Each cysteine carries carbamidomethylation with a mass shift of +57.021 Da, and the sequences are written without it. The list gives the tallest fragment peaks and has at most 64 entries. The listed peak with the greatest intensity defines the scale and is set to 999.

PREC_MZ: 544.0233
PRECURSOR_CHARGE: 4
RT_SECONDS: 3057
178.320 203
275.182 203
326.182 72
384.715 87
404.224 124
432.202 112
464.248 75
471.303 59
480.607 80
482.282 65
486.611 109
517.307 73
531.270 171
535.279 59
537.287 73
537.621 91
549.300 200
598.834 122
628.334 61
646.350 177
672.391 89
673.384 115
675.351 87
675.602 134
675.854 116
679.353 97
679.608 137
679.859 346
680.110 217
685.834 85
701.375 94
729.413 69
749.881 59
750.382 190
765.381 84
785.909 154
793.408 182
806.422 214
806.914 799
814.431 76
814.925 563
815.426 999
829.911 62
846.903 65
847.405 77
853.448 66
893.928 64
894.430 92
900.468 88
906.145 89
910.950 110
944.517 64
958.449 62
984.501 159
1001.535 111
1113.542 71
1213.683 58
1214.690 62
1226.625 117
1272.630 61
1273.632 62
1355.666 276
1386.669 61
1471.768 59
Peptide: AHAGKLENIFENMGQEEKK
Certainty: high, 90%
Modifications: none; Monoisotopic mass: 2172.0634 Da; Precursor error: +0.3 ppm; Residues whose order the peaks leave open: A1-G4, L6-G14, Q15-E16
Ion assignments:
mz,ion
846.903,z14++
910.950,z15++ +K
482.282,c5
765.381,c14++
893.928,c16++ +QE
958.449,c17++ +E
847.405,z14++ isotope
894.430,c16++ isotope

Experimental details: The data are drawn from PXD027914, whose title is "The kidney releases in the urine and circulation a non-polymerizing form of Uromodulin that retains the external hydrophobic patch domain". Experimental condition: organism: Homo sapiens; method: Orbitrap Fusion Lumos, trypsin digest, EThcD. Digestion protease: trypsin. MS/MS fragmentation: EThcD.